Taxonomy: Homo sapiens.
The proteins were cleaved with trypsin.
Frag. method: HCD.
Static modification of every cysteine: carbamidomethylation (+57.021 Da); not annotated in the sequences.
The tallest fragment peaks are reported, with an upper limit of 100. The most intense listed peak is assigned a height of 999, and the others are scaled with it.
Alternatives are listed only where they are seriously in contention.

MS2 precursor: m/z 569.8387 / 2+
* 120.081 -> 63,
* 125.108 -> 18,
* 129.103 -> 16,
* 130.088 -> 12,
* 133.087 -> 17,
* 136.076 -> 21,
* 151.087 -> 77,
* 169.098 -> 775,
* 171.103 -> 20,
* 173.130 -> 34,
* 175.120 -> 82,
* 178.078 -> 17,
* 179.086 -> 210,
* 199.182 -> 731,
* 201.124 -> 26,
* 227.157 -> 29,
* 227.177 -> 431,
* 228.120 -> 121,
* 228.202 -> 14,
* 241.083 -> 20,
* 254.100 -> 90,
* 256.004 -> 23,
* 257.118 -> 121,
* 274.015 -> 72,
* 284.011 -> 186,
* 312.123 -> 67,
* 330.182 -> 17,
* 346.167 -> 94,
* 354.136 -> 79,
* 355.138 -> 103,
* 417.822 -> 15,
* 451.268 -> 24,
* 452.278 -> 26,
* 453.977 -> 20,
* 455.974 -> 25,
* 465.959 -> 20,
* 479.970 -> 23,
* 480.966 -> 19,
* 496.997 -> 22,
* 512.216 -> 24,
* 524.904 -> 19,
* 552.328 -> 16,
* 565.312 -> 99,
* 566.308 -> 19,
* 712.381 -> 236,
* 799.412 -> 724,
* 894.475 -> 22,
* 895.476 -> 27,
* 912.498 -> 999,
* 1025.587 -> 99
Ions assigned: 120.081 -> immonium F | 136.076 -> immonium Y | 173.130 -> LS-CO internal | 175.120 -> y1 | 199.182 -> a2 | 201.124 -> LS internal | 227.177 -> b2 | 451.268 -> y3 | 512.216 -> SFNY internal | 565.312 -> y4 | 712.381 -> y5 | 799.412 -> y6 | 895.476 -> y7-NH3 | 912.498 -> y7 | 1025.587 -> y8
Peptide call: LLLSFNYIR, probability 99%
Chemical formula: C55H87N13O13; Monoisotopic mass: 1137.6546 Da; Precursor error: +7.2 ppm; Intensity explained: 60%; Cleavages seen: 7 of 8; Measured neutral mass: 1137.663 Da; Order not fixed by the main ion series: Y7-I8